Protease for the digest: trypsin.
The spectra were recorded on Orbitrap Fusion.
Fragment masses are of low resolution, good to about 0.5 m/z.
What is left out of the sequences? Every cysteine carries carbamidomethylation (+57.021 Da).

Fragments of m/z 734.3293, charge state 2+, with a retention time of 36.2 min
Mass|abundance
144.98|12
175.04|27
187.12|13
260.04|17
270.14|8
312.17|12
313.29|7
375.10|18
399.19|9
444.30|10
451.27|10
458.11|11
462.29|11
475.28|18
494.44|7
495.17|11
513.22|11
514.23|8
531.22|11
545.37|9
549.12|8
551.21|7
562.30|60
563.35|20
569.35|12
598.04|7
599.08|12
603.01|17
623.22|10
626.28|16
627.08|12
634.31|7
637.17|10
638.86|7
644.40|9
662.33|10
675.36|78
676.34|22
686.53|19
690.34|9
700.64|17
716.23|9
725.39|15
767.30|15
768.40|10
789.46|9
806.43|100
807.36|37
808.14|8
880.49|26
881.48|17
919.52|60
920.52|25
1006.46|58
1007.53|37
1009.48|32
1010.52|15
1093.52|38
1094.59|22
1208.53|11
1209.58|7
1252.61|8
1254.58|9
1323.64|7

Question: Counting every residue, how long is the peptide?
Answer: It contains 13 residues.

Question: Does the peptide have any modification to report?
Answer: No, there is none to report.

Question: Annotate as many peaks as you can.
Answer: 144.98: b2; 175.04: y1; 260.04: b3; 312.17: y2; 375.10: b4; 458.11: y3-NH3; 462.29: b5; 475.28: y3; 531.22: b6-H2O; 549.12: b6; 562.30: y4; 563.35: y4 isotope; 634.31: a7; 662.33: b7 or y11++; 675.36: y5; 676.34: y5 isotope; 725.39: prec-H2O++; 806.43: y6; 807.36: y6 isotope; 919.52: y7; 920.52: y7 isotope; 1006.46: y8; 1007.53: y8 isotope; 1093.52: y9; 1094.59: y9 isotope; 1208.53: y10; 1209.58: y10 isotope; 1323.64: y11

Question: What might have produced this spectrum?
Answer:
1. SGDDSSLMLSYHR, 0.99